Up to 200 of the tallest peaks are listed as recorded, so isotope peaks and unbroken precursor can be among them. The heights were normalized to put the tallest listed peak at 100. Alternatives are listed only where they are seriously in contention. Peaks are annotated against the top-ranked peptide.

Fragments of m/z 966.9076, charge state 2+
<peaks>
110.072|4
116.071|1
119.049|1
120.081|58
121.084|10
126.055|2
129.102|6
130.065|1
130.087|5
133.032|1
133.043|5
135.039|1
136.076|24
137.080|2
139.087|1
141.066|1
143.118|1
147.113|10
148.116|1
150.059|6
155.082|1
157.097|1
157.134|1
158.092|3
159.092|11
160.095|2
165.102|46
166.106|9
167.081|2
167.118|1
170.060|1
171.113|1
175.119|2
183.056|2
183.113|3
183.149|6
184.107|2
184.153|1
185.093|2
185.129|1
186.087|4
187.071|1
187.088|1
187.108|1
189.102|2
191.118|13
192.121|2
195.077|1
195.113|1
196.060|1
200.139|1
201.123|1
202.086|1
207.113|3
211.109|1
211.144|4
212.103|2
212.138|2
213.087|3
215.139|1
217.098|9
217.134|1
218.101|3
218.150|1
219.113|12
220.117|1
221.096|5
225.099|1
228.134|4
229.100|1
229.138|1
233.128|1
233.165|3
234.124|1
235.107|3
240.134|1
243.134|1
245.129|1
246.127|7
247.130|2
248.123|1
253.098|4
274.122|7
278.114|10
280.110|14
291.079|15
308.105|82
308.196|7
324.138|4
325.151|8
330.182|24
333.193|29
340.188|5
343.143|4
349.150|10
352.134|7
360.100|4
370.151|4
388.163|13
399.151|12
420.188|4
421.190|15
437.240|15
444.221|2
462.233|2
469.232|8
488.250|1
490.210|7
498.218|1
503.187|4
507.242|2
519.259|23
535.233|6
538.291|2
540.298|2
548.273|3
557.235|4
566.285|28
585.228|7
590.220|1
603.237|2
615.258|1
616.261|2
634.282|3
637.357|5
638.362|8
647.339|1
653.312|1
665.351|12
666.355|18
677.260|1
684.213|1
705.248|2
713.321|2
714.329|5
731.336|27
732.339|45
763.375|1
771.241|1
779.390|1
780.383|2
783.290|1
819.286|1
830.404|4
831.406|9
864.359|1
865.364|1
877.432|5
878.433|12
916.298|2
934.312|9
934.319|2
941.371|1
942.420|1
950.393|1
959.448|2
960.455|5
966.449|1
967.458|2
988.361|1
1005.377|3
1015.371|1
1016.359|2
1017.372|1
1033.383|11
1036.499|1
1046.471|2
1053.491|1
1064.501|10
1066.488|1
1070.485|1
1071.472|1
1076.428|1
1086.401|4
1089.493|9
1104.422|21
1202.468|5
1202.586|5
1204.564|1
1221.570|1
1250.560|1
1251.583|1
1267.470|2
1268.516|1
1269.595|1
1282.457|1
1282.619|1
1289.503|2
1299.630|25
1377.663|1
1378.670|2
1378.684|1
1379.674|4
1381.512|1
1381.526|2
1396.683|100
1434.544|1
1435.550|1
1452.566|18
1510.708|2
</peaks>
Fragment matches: F immonium (120.081) | Y immonium (136.076) | b10 (1104.422) | b13 (1452.566) | b3 (388.163) | b9 (1033.383) | F immonium 13C (121.084) | b8 (934.312) | y1 (150.059) | y2 (221.096) | H immonium (110.072) | b10-H2O (1086.401) | b4 (503.187) | b3-H2O (370.151) | b9-NH3 (1016.359) | Y immonium 13C (137.080) | b8-H2O (916.298) | b11 (1267.470) | b6 (705.248) | b12 (1381.526) | a10 (1076.428) | b13-H2O (1434.544) | b9-H2O (1015.371) | b5 (590.220) | b7 (819.286) | b13-H2O 13C (1435.550)
Top candidate: YSHDSDNDVAYNAIFAM
Confidence: 0.90
PTMs: none | Elemental formula: C84H117N21O30S | Peptide ends: one end was not made by the enzyme | Residues the ladder does not order: Y1-H3, I14-F15

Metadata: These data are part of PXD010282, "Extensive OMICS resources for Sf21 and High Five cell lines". Organisms in this study: Spodoptera frugiperda and Trichoplusia ni. Experimental condition: strain: Sf21; material: cells; extract: tryptic peptides, high pH reversed-phase prefractionated; method: MaxQuant Andromeda peak list, HCD FTMS. Proteolysis was carried out with trypsin. Charge deconvolution was applied to those fragments whose charge was readable.